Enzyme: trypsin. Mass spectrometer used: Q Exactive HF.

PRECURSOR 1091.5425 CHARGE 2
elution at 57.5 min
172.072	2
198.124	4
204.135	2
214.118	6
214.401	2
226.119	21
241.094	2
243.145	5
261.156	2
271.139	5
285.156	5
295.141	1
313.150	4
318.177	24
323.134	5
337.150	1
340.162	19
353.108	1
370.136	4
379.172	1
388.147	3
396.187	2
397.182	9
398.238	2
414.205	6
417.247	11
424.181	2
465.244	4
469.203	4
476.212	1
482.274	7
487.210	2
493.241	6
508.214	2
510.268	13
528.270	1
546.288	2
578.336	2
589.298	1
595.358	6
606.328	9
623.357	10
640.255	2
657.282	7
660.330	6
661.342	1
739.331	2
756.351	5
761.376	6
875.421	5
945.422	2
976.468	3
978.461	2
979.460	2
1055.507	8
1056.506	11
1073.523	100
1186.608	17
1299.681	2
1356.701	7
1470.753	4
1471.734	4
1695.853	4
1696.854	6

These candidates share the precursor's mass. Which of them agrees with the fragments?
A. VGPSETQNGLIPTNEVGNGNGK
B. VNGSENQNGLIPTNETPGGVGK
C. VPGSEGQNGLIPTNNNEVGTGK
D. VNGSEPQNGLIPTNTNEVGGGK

Result: D, VNGSEPQNGLIPTNTNEVGGGK.

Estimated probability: 99%
Peak identities:
172.072 internal NG
198.124 internal PQ-CO
204.135 y2
214.118 b2
226.119 internal PQ
243.145 a3
261.156 y3
271.139 b3
285.156 internal NGL
295.141 internal PTN-H2O
313.150 internal PTN
318.177 y4
340.162 b4-H2O
388.147 internal NGSE
397.182 internal PQNG
398.238 internal NGLI
417.247 y5
469.203 b5-H2O
487.210 b5
510.268 internal PQNGL
528.270 y6-H2O
546.288 y6
657.282 internal PTNTNE
660.330 y7
761.376 y8
875.421 y9
976.468 y10
978.461 b10-H2O
979.460 b10-NH3
1055.507 y11-H2O
1056.506 y11-NH3
1073.523 y11
1186.608 y12
1299.681 y13
1356.701 y14
1470.753 y15
1695.853 y17
1696.854 y17+i